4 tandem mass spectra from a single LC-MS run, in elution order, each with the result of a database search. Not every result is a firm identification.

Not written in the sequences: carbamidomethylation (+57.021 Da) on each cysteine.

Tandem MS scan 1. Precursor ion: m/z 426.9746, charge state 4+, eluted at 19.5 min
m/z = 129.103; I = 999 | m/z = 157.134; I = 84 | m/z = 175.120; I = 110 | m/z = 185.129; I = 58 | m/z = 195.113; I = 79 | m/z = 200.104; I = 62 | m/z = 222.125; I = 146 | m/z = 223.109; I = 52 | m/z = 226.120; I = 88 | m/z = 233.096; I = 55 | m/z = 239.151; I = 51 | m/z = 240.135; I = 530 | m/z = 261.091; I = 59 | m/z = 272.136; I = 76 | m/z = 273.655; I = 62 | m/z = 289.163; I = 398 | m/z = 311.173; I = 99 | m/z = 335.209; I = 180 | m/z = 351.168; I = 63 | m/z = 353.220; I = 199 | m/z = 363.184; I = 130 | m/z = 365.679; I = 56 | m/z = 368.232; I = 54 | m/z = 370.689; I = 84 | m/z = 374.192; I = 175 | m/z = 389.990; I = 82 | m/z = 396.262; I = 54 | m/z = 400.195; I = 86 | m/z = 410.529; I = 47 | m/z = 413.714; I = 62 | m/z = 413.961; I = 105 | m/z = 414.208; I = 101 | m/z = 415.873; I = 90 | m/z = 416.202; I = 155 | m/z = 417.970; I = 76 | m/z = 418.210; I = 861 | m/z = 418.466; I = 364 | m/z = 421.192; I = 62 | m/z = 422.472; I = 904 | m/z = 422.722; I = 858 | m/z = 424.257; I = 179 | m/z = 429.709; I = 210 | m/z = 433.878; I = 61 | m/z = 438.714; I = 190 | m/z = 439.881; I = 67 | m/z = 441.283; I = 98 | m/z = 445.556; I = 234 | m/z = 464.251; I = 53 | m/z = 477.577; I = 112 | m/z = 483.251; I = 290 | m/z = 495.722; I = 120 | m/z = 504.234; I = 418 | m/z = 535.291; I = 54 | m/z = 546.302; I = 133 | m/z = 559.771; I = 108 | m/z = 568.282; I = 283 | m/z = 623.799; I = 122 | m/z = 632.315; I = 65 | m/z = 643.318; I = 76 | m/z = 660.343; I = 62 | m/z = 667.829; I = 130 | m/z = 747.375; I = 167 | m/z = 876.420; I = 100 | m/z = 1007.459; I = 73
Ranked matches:
1. EKLAQKMESNKENR | 0.99
Error: +4.0 ppm
Intensity explained: 68%
Backbone bonds with an ion: 12 of 13
Protein's organism: Homo sapiens
Ions assigned: 157.134 is int LA-CO | 175.120 is y1 | 185.129 is int LA | 200.104 is int AQ | 233.096 is int ME-CO | 240.135 is b2-H2O | 261.091 is int ME | 272.136 is y2-NH3 | 273.655 is y4++ | 289.163 is y2 | 353.220 is b3-H2O | 365.679 is y6-NH3++ | 374.192 is y6++ | 400.195 is y3-H2O | 418.210 is y3 | 422.472 is precursor-H2O++++ | 422.722 is precursor-NH3++++ | 424.257 is b4-H2O | 429.709 is y7-H2O++ | 438.714 is y7++ | 441.283 is int KLAQ | 445.556 is y11+++ | 483.251 is y12+++ | 495.722 is y8-NH3++ | 504.234 is y8++ | 546.302 is y4 | 559.771 is y9-NH3++ | 568.282 is y9++ | 623.799 is y10-NH3++ | 632.315 is y10++ | 643.318 is y5-NH3 | 660.343 is y5 | 667.829 is y11++ | 747.375 is y6 | 876.420 is y7 | 1007.459 is y8

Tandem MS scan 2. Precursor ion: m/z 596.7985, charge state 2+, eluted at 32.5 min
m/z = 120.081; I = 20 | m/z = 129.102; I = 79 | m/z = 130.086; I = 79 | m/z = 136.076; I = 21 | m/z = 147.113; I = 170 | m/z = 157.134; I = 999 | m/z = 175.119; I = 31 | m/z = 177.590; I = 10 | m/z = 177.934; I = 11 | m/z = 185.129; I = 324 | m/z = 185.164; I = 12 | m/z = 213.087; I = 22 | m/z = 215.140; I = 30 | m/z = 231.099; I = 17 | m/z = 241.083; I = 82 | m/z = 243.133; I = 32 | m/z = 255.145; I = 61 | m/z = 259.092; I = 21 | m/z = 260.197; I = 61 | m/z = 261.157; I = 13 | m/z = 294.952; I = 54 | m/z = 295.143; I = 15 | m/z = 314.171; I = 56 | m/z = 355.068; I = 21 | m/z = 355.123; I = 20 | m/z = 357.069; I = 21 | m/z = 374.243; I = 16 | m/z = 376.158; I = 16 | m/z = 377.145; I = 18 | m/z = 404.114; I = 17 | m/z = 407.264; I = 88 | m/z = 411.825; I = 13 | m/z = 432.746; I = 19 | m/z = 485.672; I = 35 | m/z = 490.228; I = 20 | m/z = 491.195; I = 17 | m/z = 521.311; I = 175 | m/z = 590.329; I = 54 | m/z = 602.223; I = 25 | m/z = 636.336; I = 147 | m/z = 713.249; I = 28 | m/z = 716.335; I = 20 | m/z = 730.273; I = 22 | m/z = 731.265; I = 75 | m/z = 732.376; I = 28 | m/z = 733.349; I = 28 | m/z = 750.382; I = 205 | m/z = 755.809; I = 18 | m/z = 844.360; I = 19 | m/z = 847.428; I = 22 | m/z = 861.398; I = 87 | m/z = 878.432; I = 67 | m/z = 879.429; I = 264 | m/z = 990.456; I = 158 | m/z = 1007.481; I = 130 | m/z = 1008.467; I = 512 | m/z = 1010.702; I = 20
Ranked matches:
1. AIEENN[Deamidated]NFIK | 0.95
Error: +4.4 ppm
Intensity explained: 77%
Backbone bonds with an ion: 8 of 9
Protein's organism: Homo sapiens
Ions assigned: 120.081 is Imm-F | 129.102 is y1-H2O | 130.086 is y1-NH3 | 147.113 is y1 | 157.134 is a2 | 185.129 is b2 | 215.140 is int IE-CO | 231.099 is int EE-CO | 241.083 is int EE-H2O | 243.133 is int IE | 259.092 is int EE | 260.197 is y2 | 314.171 is b3 | 377.145 is int N[Deamidated]NF | 407.264 is y3 | 490.228 is int N[Deamidated]NFI | 521.311 is y4 | 636.336 is y5 | 733.349 is y6-NH3 | 750.382 is y6 | 879.429 is y7 | 990.456 is y8-H2O | 1008.467 is y8

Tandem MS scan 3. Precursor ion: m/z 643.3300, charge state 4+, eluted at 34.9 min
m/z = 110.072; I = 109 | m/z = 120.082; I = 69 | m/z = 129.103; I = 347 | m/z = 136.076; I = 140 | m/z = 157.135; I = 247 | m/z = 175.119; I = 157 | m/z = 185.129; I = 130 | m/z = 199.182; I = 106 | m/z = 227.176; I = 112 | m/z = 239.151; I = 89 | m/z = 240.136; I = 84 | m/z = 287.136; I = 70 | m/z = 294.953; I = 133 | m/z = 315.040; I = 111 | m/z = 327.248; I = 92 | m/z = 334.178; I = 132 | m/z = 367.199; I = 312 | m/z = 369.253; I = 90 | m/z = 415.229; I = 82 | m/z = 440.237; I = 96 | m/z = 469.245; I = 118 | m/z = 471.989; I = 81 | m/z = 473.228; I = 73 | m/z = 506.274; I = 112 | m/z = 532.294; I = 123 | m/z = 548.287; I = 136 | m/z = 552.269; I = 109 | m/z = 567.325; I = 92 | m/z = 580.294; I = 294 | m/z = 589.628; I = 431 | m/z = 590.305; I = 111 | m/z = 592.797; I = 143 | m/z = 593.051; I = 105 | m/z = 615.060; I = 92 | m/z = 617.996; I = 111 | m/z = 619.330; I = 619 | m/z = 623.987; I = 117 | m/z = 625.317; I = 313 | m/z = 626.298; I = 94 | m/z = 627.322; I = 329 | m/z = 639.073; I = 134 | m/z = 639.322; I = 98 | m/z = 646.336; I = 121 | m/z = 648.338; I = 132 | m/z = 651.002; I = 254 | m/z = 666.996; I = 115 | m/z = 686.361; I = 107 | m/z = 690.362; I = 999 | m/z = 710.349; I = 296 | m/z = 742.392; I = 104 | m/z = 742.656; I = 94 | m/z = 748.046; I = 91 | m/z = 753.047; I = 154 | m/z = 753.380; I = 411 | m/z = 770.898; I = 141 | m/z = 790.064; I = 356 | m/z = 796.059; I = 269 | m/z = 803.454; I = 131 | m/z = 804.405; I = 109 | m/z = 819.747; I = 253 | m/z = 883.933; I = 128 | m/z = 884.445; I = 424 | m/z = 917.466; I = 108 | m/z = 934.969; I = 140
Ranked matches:
1. LAQKMESNKENREAHLAAMLER selected as M+1 | 0.80
2. anything else | 0.20
Ions assigned: 110.072 is Imm-H | 157.135 is a2 | 175.119 is y1 | 185.129 is b2 | 287.136 is y2-NH3 | 506.274 is y9++ | 548.287 is y4 | 580.294 is b10++ | 589.628 is b15+++ | 619.330 is y5 | 627.322 is b16+++ | 651.002 is b17+++ | 690.362 is y6 | 710.349 is y18+++ | 753.047 is y19+++ | 753.380 is y19+++ iso1 | 803.454 is y7 | 883.933 is b15++ | 934.969 is y16++

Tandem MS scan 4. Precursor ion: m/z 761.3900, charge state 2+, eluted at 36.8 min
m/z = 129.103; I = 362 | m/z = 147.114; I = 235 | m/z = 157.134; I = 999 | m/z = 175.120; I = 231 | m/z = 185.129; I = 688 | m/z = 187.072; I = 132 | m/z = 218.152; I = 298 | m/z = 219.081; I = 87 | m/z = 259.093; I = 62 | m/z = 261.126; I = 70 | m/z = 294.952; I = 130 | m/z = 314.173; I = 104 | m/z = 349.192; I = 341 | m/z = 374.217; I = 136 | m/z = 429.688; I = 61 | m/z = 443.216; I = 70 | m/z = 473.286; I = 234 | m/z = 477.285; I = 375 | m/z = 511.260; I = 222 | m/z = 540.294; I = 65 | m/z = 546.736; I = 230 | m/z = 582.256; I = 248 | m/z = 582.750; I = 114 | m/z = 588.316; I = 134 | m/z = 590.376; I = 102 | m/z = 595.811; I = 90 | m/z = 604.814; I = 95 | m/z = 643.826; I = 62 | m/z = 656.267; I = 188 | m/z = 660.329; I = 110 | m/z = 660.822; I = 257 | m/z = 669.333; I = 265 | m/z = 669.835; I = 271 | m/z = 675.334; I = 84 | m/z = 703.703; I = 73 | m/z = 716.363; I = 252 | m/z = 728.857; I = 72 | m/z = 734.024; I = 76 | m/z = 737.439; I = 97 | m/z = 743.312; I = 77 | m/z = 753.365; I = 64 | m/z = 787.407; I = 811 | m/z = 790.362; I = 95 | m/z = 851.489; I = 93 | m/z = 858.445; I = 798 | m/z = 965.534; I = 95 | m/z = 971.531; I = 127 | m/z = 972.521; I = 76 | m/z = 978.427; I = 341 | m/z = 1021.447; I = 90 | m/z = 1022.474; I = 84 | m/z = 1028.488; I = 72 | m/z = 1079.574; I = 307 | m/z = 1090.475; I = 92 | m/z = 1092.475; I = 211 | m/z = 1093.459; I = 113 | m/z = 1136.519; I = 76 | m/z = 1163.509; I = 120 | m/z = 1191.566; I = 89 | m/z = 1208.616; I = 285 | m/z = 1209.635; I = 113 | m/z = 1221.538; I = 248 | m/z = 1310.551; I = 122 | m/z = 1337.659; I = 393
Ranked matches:
1. AIEENNNFIKMAK | 0.99
Error: -0.2 ppm
Intensity explained: 48%
Backbone bonds with an ion: 11 of 12
Protein's organism: Homo sapiens
Ions assigned: 129.103 is y1-H2O | 147.114 is y1 | 157.134 is a2 | 185.129 is b2 | 218.152 is y2 | 259.093 is int EE | 314.173 is b3 | 349.192 is y3 | 443.216 is b4 | 477.285 is y4 | 540.294 is y9++ | 590.376 is y5 | 595.811 is y10-H2O++ | 604.814 is y10++ | 643.826 is b11-H2O++ | 660.329 is y11-H2O++ | 660.822 is y11-NH3++ | 669.333 is y11++ | 669.835 is y11++ iso1 | 737.439 is y6 | 851.489 is y7 | 965.534 is y8 | 1079.574 is y9 | 1208.616 is y10 | 1337.659 is y11

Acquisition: The sample under study is from Homo sapiens. The peptides result from digestion with trypsin. For these spectra the fragmentation method was HCD.